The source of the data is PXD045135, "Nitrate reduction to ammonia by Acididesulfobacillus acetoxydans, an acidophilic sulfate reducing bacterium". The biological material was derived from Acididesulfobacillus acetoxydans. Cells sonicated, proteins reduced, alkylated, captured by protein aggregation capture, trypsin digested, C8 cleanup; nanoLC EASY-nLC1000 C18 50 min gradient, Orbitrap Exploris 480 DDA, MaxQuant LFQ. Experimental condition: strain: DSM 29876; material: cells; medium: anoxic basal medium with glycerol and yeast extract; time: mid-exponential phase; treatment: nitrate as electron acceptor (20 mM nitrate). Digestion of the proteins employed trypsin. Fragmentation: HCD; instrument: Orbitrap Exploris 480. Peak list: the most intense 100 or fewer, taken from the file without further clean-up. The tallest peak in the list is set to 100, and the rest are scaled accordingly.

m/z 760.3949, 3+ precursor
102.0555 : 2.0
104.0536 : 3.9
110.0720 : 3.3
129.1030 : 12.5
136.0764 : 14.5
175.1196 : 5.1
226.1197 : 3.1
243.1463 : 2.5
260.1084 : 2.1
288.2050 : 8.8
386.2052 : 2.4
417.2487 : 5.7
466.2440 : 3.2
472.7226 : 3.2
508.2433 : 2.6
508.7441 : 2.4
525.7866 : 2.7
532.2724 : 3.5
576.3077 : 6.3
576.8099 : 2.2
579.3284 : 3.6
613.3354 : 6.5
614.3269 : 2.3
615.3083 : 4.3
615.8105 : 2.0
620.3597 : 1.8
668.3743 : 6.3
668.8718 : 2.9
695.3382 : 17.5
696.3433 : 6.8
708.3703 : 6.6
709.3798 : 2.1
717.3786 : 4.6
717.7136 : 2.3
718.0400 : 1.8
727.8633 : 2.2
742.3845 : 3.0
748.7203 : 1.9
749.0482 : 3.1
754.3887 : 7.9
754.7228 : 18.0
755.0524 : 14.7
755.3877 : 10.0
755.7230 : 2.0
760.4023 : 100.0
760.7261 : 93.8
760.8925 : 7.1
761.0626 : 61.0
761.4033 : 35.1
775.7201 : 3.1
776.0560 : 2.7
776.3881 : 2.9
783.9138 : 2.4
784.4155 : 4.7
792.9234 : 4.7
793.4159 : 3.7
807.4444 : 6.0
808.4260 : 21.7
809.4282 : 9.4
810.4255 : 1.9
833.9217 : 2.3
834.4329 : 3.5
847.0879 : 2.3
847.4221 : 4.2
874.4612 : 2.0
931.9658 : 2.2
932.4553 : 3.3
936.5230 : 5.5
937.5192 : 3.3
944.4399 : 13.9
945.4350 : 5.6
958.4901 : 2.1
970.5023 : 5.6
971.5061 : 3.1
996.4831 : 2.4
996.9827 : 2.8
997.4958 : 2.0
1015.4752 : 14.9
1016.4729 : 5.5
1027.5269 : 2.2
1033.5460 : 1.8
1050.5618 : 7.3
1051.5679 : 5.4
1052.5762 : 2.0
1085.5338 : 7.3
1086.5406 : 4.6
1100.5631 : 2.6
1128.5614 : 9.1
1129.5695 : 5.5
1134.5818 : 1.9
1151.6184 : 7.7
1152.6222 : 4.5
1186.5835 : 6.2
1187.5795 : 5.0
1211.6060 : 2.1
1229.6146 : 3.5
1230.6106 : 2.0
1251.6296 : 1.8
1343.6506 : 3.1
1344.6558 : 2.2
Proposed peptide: ERVIDESDALTNKLYDEIR
Assignment confidence: secure, 99%
PTMs: none
Calculated monoisotopic mass: 2278.1441 Da
Error: +8.2 ppm
Share of listed intensity explained: 44%
Species: Acididesulfobacillus acetoxydans
Order taken from the database: E1-D5, S7-D8
Peak identities:
m/z 102.0555: a1
m/z 136.0764: Imm-Y
m/z 175.1196: y1
m/z 243.1463: int(NK)
m/z 288.2050: y2
m/z 417.2487: y3
m/z 472.7226: b8++
m/z 508.2433: b9++
m/z 508.7441: b9++ 13C
m/z 525.7866: y8++
m/z 532.2724: y4
m/z 576.3077: y9++
m/z 576.8099: y9++ 13C
m/z 613.3354: b5
m/z 615.3083: b11++
m/z 615.8105: b11++ 13C
m/z 668.3743: y11++
m/z 668.8718: y11++ 13C
m/z 695.3382: y5
m/z 696.3433: y5 13C
m/z 717.3786: y12-NH3++
m/z 727.8633: b13-NH3++
m/z 742.3845: b6
m/z 754.3887: prec-H2O+++
m/z 754.7228: prec-NH3+++
m/z 755.0524: prec-NH3+++ 13C
m/z 755.3877: prec-NH3+++ 13C2
m/z 755.7230: prec-NH3+++ 13C3
m/z 783.9138: b14-H2O++
m/z 784.4155: b14-NH3++
m/z 792.9234: b14++
m/z 808.4260: y6
m/z 809.4282: y6 13C
m/z 810.4255: y6 13C2
m/z 833.9217: y14++
m/z 874.4612: b15++
m/z 931.9658: b16++
m/z 936.5230: y7
m/z 937.5192: y7 13C
m/z 944.4399: b8
m/z 945.4350: b8 13C
m/z 996.4831: b17++
m/z 996.9827: b17++ 13C
m/z 1015.4752: b9
m/z 1016.4729: b9 13C
m/z 1033.5460: y8-NH3
m/z 1050.5618: y8
m/z 1051.5679: y8 13C
m/z 1052.5762: y8 13C2
m/z 1100.5631: a10
m/z 1128.5614: b10
m/z 1129.5695: b10 13C
m/z 1134.5818: y9-NH3
m/z 1151.6184: y9
m/z 1152.6222: y9 13C
m/z 1211.6060: b11-H2O
m/z 1229.6146: b11
m/z 1230.6106: b11 13C
m/z 1343.6506: b12
m/z 1344.6558: b12 13C
Probable co-eluting peptide: LGYTDYVELGYAR/2 at m/z 760.38, with y4 466.2440, y5 579.3284, y6 708.3703, y7 807.4444, y8 970.5023, y9 1085.5338, y10 1186.5835